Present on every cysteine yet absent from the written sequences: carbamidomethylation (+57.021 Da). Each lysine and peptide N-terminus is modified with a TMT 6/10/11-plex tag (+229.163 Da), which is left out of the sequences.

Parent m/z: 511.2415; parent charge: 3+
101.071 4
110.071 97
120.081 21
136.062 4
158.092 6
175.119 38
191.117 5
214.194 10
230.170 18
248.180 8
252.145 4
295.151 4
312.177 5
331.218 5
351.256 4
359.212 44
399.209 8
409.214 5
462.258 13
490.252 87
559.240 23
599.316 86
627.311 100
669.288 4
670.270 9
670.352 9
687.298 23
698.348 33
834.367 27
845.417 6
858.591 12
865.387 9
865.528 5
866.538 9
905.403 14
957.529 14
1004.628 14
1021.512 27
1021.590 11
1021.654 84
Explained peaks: 175.119: y1, 312.177: y2, 399.209: y3, 559.240: y4, 687.298: y5, 834.367: y6, 905.403: y7, 359.212: b1, 490.252: b2, 627.311: b3, 698.348: b4, 845.417: b5, 158.092: y1-NH3, 295.151: y2-NH3, 669.288: y5-H2O, 670.270: y5-NH3, 331.218: a1, 462.258: a2, 599.316: a3, 670.352: a4, 101.071: imm(Q), 110.071: imm(H), 120.081: imm(F), 230.170: intact tag
What it could be:
1. EMHAFQCSHR [confident]
Theoretical neutral mass: 1530.7023 Da
Mass error: +0.2 ppm
Backbone bonds with an ion: 9 of 9
From protein: Phenazine biosynthesis-like domain-containing protein (PBLD, P30039)
Residues: 249-258
Precursor neutral mass: 1530.703 Da

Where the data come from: The sample comes from Homo sapiens. The sample: material: esophageal biopsy; multiplexed: Barrett's esophagus, paired adjacent normal and non-Barrett's control biopsies. The protein sample was treated with trypsin for digestion. The instrument used was Q Exactive HF-X. These are deconvoluted peaks, so an ion of higher charge, the precursor included, can appear at its 1+ m/z.